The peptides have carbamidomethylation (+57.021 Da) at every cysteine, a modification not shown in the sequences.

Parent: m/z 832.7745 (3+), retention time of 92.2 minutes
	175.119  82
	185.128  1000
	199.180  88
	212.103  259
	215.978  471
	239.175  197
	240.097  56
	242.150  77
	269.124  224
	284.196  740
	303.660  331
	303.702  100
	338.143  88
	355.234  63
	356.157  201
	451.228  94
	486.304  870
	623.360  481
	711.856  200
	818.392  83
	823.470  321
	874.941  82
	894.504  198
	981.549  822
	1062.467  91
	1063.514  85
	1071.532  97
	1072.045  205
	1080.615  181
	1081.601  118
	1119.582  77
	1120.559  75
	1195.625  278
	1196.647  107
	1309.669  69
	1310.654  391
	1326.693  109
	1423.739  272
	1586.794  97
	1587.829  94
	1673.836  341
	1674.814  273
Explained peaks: y(1)+ 175.119 | y(4)+ 486.304 | y(8)+ 894.504 | y(9)+ 981.549 | y(10)+ 1080.615 | y(11)+ 1195.625 | y(12)+ 1310.654 | y(13)+ 1423.739 | y(14)+ 1586.794 | y(20)++ 1071.532 | b(2)+ 185.128 | b(3)+ 284.196 | b(4)+ 355.234 | b(7)+ 623.360 | b(9)+ 823.470 | b(17)+ 1673.836 | int(PN) 212.103 | int(AVA) 242.150 | int(PNG) 269.124 | int(PNGS) 356.157
Interpretation: LAVAPNGSISYIN[Deamidated]DVSASIHPITR, probability 95%
Formula: C110H178N30O36
Explained intensity: 69%
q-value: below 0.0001
Organism: Streptococcus mutans
Neutral mass: 2495.302 Da
Order taken from the database: L1-A2, P5-G7, S8-I9, S18-H20, P21-T23

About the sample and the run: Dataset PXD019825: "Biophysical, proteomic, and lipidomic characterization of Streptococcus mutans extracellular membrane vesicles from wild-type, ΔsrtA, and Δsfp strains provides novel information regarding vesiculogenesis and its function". The sample was obtained from Streptococcus mutans serotype C. Experimental condition: material: cytoplasmic membrane; medium: Terleckyj defined medium; genotype: wild type. Digestion enzyme: trypsin. Measured on Q Exactive HF.